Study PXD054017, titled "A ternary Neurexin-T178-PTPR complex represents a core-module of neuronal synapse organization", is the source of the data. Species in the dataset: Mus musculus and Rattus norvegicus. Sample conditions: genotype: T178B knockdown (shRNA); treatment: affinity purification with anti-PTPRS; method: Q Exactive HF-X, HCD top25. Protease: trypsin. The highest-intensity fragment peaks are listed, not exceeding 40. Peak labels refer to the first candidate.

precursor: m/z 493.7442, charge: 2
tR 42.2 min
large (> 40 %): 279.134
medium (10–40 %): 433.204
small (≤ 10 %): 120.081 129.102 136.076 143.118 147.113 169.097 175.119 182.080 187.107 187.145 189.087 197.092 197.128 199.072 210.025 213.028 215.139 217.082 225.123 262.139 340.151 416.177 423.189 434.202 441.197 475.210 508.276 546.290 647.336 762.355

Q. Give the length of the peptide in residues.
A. Peptide length = 9 residues.

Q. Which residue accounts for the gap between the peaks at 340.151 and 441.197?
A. Peak-to-peak difference 101.046; matches threonine (T), residue mass 101.048.

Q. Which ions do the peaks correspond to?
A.
m/z 147.113: y1
m/z 262.139: y2
m/z 433.204: y4
m/z 546.290: y5
m/z 647.336: y6
m/z 762.355: y7
m/z 225.123: b2
m/z 340.151: b3
m/z 441.197: b4
m/z 129.102: y1-H2O
m/z 416.177: y4-NH3
m/z 423.189: b4-H2O
m/z 197.128: a2

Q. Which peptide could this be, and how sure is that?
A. {"(pyro)-QLDTLGNDK": "99%"}

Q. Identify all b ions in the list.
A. b2, b3 and b4.

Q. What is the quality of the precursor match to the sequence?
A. The error is +2.2 ppm relative to the theoretical m/z of 493.7431.

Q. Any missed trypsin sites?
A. No.

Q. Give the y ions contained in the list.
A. y1, y2, y4, y5, y6 and y7.